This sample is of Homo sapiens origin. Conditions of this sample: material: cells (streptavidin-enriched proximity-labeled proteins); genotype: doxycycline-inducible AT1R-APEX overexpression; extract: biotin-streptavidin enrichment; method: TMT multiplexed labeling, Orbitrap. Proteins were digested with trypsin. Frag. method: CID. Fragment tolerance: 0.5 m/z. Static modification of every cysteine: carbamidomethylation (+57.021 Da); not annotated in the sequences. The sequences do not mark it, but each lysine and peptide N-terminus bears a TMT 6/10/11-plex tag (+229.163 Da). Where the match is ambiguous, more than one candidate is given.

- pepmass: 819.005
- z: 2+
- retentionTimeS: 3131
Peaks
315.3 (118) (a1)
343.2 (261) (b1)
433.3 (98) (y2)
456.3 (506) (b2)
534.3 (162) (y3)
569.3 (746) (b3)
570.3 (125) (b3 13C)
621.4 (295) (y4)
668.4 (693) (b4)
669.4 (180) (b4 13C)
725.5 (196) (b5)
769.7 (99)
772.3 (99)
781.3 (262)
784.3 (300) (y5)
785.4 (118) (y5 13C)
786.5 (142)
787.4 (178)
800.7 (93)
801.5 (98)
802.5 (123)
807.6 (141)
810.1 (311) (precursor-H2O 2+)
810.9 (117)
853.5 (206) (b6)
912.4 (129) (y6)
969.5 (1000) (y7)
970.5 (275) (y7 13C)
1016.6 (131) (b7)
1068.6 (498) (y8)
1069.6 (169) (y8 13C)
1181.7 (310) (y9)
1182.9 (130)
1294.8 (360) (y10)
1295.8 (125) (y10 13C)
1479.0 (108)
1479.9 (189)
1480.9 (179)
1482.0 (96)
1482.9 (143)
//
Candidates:
#1 ILLVGQYSTGK (99%)
Molecular formula: C70[13C]8H131N15[15N]2O20
Theoretical neutral mass: 1635.9965 Da
Intensity explained: 77%
Bonds covered: 9 of 10
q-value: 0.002
From protein: EH domain-containing protein 4 (EHD4, Q9H223)
Protein positions: 64-74
Specificity: one end was not made by the enzyme
Order taken from the database: G10-K11